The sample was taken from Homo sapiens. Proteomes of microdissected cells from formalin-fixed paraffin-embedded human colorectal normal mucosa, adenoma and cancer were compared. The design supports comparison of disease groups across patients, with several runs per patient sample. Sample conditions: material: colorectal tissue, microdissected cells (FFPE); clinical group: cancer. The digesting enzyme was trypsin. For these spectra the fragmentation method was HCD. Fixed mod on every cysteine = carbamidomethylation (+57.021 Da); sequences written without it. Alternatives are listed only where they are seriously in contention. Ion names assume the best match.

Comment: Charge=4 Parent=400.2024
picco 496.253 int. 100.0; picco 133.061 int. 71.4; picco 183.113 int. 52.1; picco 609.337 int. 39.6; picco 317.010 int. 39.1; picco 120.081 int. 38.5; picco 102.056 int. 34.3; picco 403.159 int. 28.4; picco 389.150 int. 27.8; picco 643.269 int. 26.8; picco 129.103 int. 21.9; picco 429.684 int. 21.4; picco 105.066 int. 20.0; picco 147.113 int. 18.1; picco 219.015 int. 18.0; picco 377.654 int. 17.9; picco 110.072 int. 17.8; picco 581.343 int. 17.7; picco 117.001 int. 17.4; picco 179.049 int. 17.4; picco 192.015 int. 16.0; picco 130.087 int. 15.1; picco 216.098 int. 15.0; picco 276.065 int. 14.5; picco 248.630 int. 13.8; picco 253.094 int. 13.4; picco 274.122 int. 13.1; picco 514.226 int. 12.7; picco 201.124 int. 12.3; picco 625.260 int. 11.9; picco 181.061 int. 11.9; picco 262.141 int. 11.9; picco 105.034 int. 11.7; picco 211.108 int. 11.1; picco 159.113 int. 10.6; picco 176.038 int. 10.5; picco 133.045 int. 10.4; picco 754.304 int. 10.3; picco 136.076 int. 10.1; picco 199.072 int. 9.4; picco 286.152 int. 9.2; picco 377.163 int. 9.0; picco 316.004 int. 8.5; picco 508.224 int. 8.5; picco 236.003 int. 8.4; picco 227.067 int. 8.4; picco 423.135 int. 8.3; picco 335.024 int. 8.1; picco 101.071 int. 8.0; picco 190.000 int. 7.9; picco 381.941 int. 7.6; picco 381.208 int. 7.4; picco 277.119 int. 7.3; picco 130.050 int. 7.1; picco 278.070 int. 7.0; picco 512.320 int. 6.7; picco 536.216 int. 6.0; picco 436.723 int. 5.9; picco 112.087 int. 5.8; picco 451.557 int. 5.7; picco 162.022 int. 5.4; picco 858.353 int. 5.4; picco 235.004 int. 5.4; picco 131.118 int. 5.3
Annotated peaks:
147.11  y1
262.14  y2
514.23  y4
643.27  y5
858.35  y7
429.68  y7 2+
129.10  y1-H2O
130.09  y1-NH3
625.26  y5-H2O
754.30  y6-NH3
377.16  y6-H2O 2+
377.65  y6-NH3 2+
211.11  b2-H2O
496.25  b4-H2O
248.63  b4-H2O 2+
609.34  b5-H2O
102.06  a1
201.12  a2
512.32  internal-ERLL
101.07  Q immonium
110.07  H immonium
112.09  R-NH3 immonium
Putative peptide: EVERLLSQEDHDK, probable
Modified residues: none
Organism: Homo sapiens
Measured neutral mass: 1596.780 Da
Order not shown by the fragments: E1-L6, S7-Q8, D10-H11